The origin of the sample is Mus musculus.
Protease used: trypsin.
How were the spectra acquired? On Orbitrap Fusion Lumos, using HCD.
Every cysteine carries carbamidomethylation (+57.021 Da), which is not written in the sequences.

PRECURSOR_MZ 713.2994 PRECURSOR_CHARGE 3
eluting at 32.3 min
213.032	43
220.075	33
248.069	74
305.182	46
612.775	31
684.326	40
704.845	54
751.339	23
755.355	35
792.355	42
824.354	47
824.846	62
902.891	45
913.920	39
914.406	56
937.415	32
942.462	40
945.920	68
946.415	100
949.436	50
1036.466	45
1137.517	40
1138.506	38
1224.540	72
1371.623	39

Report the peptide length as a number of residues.
20 residues long.

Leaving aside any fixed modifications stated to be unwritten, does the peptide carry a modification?
Yes, as follows: oxidation on M6.

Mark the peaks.
a2 (220.075), b2 (248.069), y3 (305.182), y12 2+ (612.775), y6 (684.326), y7 (755.355), y15-CH4SO 2+ (792.355), y15 2+ (824.354), y18-NH3 2+ (937.415), y18 2+ (945.920), y18 2+ isotope (946.415), y9 (949.436), y10 (1036.466), y11 (1137.517), y12 (1224.540), y13 (1371.623)

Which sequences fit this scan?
{"SCSGVM[Oxidation]EFSTSGHAYTDTGK": "99%"}